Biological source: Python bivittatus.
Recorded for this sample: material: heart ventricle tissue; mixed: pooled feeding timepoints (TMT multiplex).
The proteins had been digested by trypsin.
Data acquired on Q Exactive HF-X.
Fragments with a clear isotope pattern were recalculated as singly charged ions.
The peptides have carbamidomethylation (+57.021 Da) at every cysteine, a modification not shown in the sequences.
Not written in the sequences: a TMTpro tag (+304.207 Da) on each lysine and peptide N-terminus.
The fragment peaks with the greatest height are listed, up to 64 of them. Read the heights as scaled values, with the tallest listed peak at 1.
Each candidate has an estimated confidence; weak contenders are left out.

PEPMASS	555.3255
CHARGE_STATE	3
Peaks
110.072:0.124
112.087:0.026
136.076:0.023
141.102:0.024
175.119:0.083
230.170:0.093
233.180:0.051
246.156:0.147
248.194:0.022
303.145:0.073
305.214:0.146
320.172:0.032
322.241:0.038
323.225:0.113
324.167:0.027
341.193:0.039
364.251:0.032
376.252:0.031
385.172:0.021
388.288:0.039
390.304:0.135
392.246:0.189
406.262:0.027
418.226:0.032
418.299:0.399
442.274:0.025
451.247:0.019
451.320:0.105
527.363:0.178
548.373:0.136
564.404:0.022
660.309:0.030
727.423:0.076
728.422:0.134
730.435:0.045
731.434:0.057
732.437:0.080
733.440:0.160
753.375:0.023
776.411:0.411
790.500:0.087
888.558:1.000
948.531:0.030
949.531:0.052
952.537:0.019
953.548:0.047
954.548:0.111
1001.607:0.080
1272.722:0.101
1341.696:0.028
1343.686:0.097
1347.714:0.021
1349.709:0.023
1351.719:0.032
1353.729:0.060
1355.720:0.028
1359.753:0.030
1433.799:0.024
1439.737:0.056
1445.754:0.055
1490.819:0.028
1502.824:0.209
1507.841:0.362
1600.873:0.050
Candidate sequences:
* SPTADPSRPK [90%]
Mods: only the fixed ones | Molecular formula: C60[13C]14H124N16[15N]4O22 | Precursor error: -0.2 ppm | Backbone bonds with an ion: 4 of 9 | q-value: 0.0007 | Source protein: Microtubule-associated protein (MAP4, A0A9F5IVT9) | Residues: 2297-2306 | Observed mass: 1662.955 Da
Labelled peaks:
ion	m/z
imm(R-NH3)	112.087
tag ion	305.214
internal PSR	341.193
a1	364.251
internal PTAD	385.172
b1	392.246
y1	451.320
y2	548.373
b5	776.411
y5	888.558
y9	1272.722